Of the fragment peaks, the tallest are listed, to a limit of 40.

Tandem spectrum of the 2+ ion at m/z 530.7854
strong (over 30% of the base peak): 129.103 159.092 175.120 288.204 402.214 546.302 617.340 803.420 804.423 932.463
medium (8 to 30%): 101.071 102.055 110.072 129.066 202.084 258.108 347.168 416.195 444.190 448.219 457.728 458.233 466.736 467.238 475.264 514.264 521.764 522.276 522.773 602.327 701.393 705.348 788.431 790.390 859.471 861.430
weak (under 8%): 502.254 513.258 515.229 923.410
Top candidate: KAANEMLQR - almost certain
Mods: none
Elemental formula: C43H77N15O14S
Calculated mass: 1059.5495 Da
Precursor mass error: +6.3 ppm
Backbone bonds with an ion: 5 of 8
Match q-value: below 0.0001
Protein match: DNA 3'-5' helicase (DVU_0156, Q72FQ7)
Residues the ladder does not order: N4-E5, M6-Q8
Assigned peaks:
175.120,y1
790.390,y6
861.430,y7
932.463,y8
466.736,y8^2
514.264,b5
457.728,y8-H2O^2
522.276,precursor-NH3^2
101.071,imm Q
102.055,imm E
467.238,y8^2 isotope
522.773,precursor-NH3^2 isotope
Probably co-isolated: GAEWAAKGDR [z=2] - b2 129.066, b3 258.108, y3 347.168, b4 444.190, y4 475.264, b5 515.229, y5 546.302, y6 617.340, y7 803.420

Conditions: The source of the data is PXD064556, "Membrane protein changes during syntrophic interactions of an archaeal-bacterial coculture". The study's record names Nitratidesulfovibrio vulgaris str. Hildenborough and Methanococcus maripaludis S2. Recorded for this sample: material: whole cells; medium: CCMA medium, anaerobic, 37 °C; time: stationary phase. Proteins were proteolysed with trypsin. The spectra come from Orbitrap Exploris 480, and fragmentation was by HCD.